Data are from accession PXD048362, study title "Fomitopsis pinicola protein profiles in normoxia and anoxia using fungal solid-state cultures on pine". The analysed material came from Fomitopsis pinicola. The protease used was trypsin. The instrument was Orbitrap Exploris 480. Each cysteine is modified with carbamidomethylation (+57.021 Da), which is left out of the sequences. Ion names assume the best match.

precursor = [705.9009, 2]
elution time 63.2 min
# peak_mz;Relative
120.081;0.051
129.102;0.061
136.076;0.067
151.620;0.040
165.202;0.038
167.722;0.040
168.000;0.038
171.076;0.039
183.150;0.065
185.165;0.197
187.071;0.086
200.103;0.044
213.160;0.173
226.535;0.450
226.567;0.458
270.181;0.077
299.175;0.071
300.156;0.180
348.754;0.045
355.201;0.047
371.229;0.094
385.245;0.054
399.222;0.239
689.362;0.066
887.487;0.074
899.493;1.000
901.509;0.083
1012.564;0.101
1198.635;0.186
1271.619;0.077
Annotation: 689.362 -> y6, 899.493 -> y8 +PI, 1012.564 -> y9 +I, 1198.635 -> y11 +GE, 213.160 -> b2 +VL, 270.181 -> b3 +G, 399.222 -> b4 +E, 185.165 -> a2, 371.229 -> a4, 187.071 -> int. GE, 300.156 -> int. LGE
Proposed peptide: VLGEIPIVASEQR, probability 90%
Monoisotopic mass: 1409.7878 Da; Error: -0.4 ppm; Backbone bonds with an ion: 5 of 12; Observed mass: 1409.787 Da; Order not fixed by the main ion series: V1-L2, P6-I7, V8-R13